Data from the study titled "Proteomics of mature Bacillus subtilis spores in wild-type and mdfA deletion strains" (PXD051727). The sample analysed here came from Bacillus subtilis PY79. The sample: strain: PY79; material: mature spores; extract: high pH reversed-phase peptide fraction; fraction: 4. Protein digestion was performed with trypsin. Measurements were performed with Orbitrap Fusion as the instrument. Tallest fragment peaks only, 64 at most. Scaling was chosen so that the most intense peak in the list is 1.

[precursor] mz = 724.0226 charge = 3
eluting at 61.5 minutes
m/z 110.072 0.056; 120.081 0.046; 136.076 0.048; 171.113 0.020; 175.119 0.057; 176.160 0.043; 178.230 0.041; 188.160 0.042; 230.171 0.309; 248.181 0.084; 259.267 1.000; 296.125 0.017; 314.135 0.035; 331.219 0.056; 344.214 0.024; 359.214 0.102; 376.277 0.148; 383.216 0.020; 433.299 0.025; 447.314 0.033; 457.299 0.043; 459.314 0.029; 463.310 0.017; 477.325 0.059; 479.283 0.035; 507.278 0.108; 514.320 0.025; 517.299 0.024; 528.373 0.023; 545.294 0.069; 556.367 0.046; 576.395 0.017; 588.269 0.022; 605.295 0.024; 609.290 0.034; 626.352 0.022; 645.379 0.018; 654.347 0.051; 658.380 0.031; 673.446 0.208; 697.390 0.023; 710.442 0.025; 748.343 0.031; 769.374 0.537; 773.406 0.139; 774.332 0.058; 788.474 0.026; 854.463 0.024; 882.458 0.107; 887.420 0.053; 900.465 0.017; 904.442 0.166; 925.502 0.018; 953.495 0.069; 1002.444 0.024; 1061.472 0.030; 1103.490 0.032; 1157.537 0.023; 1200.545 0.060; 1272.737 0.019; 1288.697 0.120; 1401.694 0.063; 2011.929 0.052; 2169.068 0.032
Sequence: (tmt)-GGYFDLAPTDLGENC(cam)RR
Confidence: 0.99
Competing matches: none close
Calculated monoisotopic mass: 2169.0476 Da
Mass error: -0.7 ppm
Explained intensity: 43%
Cleavages seen: 10 of 16
Protein match: Glutamine synthetase (glnA, P12425)
Observed mass: 2169.046 Da
Assignments: b5 = 769.37; intact tag = 230.17; y7 = 904.44; b3 = 507.28; b6 = 882.46; b7 = 953.50; y12 = 1401.69; y10-17 = 1200.55; y6-17 = 774.33; y1 = 175.12; y2 = 331.22; y7-17 = 887.42; b4 = 654.35; imm(Y) = 136.08; imm(F) = 120.08; a3 = 479.28; internal-PTD = 314.14; y10(2+) = 609.29; y9-17 = 1103.49; a6 = 854.46; y4 = 605.30; b2 = 344.21; y8-17 = 1002.44; a4 = 626.35; y4-17 = 588.27; a7 = 925.50; internal-PTD-18 = 296.13
Likely co-fragmented peptide: (tmt)-EWIDPVTK(tmt)/2 at m/z 723.43, with y1 = 376.28; y2 = 477.33; b2 = 545.29; y3 = 576.40; b3 = 658.38; y4 = 673.45; b4 = 773.41; y5 = 788.47